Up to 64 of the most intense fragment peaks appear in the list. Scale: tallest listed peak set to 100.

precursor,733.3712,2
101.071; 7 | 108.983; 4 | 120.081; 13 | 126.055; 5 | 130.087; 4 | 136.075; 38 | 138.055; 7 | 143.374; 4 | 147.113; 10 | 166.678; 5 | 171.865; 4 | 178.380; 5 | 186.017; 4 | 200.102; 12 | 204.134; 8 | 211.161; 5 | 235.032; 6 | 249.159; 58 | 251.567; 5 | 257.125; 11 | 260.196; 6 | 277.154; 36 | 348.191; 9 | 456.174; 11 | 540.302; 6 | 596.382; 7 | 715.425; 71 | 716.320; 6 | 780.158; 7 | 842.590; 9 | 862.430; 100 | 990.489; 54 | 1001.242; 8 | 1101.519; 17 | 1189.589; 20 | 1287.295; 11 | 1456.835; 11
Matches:
1. LYAQGAPQDDFLK (99%)
Modifications: none
Molecular formula: C67H100N16O21
Precursor error: +2.0 ppm
Intensity explained: 68%
Residues whose order the peaks leave open: L1-Y2, G5-A6, P7-F11
Ion assignments: 101.071 [immonium Q], 120.081 [immonium F], 130.087 [y1-NH3], 136.075 [immonium Y], 147.113 [y1], 200.102 [AQ internal], 249.159 [a2], 257.125 [AQG internal], 260.196 [y2], 277.154 [b2], 348.191 [b3], 456.174 [PQDD internal], 716.320 [PQDDFL internal], 862.430 [y7], 990.489 [y9], 1101.519 [y10-NH3], 1189.589 [y11]

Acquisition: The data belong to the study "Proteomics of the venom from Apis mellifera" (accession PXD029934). Taxon: Apis mellifera. Proteo-transcriptomic and comparative genomic study of the origin of bee venom genes across hymenopteran genomes. This dataset holds a single shotgun proteomics run of crude honeybee venom used to validate transcriptome-predicted venom proteins. The sample: material: crude venom. Digestion: trypsin. What were the spectra measured on? Q Exactive HF-X.